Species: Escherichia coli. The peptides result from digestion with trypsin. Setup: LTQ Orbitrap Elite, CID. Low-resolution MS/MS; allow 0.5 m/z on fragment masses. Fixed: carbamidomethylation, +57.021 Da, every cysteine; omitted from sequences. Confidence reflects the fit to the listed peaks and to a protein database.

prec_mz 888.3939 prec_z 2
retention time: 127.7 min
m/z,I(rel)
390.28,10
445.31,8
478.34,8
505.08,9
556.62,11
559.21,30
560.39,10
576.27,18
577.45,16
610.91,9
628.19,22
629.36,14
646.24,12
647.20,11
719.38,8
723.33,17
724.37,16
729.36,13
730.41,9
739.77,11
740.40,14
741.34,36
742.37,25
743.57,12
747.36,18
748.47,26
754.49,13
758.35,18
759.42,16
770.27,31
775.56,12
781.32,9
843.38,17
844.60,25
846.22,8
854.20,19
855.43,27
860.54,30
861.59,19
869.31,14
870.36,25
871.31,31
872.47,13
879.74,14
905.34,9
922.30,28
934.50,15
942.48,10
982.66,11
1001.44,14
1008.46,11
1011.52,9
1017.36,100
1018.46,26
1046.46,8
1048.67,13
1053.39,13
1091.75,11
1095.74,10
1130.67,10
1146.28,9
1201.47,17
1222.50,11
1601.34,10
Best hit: (-17.03)-QVSFNSIYMM(+15.99)ADSGAR
Probability: 98%
Alternative assignments: none
Formula: C75H114N20O26S2; Precursor error: +4.4 ppm; Matched intensity: 36%; Backbone bonds with an ion: 10 of 15; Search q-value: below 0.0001; Neutral mass: 1774.773 Da
Ion assignments: 390.28 (y4) | 445.31 (b4) | 505.08 (y5) | 559.21 (b5) | 560.39 (b5+i) | 576.27 (y6) | 628.19 (b6-H2O) | 646.24 (b6) | 723.33 (y7) | 739.77 (y13²⁺) | 741.34 (b7-H2O) | 854.20 (y8) | 905.34 (b8-NH3) | 922.30 (b8) | 1017.36 (y9) | 1018.46 (y9+i) | 1053.39 (b9) | 1130.67 (y10)